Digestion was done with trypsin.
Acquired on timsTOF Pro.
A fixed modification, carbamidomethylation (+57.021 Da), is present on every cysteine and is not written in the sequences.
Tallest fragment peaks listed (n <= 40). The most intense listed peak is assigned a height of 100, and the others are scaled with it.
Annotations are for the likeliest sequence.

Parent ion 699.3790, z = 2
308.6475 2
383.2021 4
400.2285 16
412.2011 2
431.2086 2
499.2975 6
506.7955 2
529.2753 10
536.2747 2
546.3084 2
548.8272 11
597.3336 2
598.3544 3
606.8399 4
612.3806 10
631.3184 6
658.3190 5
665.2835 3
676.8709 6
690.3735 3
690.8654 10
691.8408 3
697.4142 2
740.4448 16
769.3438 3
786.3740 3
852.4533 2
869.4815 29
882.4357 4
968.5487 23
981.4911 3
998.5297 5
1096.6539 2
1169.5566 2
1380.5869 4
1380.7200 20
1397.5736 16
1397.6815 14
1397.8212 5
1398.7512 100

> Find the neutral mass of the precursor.
Computed: 1396.743 Da. Method: (m/z − 1.00728) × 2.

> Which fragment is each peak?
- y3-NH3, 383.20
- y3, 400.23
- b3-H2O, 412.20
- y4, 499.30
- b4, 529.28
- y9^2, 548.83
- y10-H2O^2, 597.33
- y5, 612.38
- b5, 658.32
- precursor-H2O^2, 690.37
- precursor-NH3^2, 690.87
- y6, 740.44
- b6-NH3, 769.34
- b6, 786.37
- y7-NH3, 852.45
- y7, 869.48
- b7-NH3, 882.44
- y8, 968.55
- b8-NH3, 981.49
- b8, 998.53
- y9, 1096.65

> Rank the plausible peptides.
- WDKVEQLVPQR (99%)